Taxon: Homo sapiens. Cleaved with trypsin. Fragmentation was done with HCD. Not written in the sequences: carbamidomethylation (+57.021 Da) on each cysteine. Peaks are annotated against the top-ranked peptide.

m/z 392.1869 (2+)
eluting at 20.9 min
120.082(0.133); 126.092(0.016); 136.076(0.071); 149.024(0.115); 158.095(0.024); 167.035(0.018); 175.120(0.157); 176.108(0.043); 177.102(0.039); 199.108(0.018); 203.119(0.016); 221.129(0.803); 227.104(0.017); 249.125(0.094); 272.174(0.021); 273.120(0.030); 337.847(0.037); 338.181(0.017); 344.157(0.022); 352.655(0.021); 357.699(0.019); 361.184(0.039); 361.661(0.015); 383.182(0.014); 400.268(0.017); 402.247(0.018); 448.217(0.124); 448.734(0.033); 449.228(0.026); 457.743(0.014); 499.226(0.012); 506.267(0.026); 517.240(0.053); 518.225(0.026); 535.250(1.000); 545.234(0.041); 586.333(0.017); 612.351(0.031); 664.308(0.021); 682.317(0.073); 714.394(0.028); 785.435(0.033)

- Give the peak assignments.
  y1 +R 175.120; y3 +AD 361.184; y4 +S 448.217; y5 +S 535.250; y6 +F 682.317; b2 +TF 249.125; y1-NH3 158.095; y2-NH3 273.120; y3-NH3 344.157; y5-H2O 517.240; y5-NH3 518.225; y6-H2O 664.308; a2 221.129; prec-H2O^2+ 383.182; imm(F) 120.082

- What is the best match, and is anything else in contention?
  TFSSADR
Match probability: 99%
Probable second peptide in the scan: YPQAGAGEKPR [z=3] - y2 272.174; y3 400.268; y5 586.333; y7 714.394; y8 785.435